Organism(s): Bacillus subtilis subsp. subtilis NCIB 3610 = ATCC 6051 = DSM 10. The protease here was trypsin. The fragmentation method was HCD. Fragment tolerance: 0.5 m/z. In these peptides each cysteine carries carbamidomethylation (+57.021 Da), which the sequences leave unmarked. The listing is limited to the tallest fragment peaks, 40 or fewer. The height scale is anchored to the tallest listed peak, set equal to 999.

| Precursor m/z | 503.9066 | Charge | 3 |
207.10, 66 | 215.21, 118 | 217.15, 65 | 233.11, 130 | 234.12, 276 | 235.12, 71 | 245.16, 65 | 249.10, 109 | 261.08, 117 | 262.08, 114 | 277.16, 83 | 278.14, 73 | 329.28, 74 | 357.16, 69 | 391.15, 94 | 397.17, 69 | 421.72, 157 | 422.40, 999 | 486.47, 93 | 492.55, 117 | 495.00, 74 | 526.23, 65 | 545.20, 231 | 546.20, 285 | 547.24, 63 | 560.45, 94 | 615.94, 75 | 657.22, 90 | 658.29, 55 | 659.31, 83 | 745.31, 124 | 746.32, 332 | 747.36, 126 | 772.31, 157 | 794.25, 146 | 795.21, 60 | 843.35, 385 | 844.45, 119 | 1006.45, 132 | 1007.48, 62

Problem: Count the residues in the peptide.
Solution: A total of 12 residues.

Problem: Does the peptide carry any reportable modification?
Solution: No, there is none to report.

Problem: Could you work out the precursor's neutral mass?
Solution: Mass (neutral) 1508.698 Da, computed as (m/z − 1.00728) × 3.

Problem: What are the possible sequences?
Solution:
1. NFEIYADMEHLK: 99%

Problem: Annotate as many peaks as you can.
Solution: 422.40 [y7++] | 843.35 [y7+] | 234.12 [a2+] | 772.31 [y6+] | 1006.45 [y8+] | 844.45 [y7+ isotope] | 492.55 [b8++] | 391.15 [b3+] | 560.45 [y9++] | 657.22 [y5+] | 615.94 [y10-H2O++] | 329.28 [y5++] | 397.17 [y3+] | 245.16 [b2-NH3+] | 526.23 [y4+] | 1007.48 [y8+ isotope]

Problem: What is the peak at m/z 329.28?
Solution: The peak at m/z 329.28 is assigned to y5++, which represents the last 5 residues (MEHLK), charge 2+.

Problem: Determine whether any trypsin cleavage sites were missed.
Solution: There are none.

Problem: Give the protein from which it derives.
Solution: CdaA regulatory protein CdaR (cdaR, O34659), residues 94 to 105.

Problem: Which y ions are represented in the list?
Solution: y3, y4, y5, y6, y7, y8 and y9.